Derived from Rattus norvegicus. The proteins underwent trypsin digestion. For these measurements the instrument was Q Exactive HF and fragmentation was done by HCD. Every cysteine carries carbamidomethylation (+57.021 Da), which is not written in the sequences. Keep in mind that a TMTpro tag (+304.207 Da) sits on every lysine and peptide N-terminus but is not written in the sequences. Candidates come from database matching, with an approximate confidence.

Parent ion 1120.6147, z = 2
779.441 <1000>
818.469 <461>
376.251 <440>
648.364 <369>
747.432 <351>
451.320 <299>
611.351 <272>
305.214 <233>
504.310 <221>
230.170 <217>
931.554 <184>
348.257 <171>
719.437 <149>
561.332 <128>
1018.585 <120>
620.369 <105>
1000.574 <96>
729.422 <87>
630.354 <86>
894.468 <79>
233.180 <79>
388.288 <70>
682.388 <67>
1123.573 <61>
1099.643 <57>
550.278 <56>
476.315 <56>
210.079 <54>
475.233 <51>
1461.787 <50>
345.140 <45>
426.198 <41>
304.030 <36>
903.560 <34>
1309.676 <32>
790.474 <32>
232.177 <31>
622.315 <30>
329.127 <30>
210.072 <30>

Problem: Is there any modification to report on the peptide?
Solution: Nope.

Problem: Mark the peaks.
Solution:
451.320	y1
611.351	y2
682.388	y3
779.441	y4
894.468	y5
1123.573	y7
1309.676	y9
376.251	b1
504.310	b2
561.332	b3
648.364	b4
747.432	b5
818.469	b6
931.554	b7
1018.585	b8
1461.787	b12
630.354	b4-H2O
729.422	b5-H2O
1000.574	b8-H2O
1099.643	b9-H2O
348.257	a1
476.315	a2
620.369	a4
719.437	a5
790.474	a6
903.560	a7
329.127	int. PAC
345.140	int. TQD
305.214	cleaved tag

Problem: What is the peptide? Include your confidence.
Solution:
- AQGSVALSVTQDPACK, 99%

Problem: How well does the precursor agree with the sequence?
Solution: The calculated value is m/z 1120.6137, and the resulting error is +0.9 ppm.

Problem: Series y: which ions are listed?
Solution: y1, y2, y3, y4, y5, y7 and y9.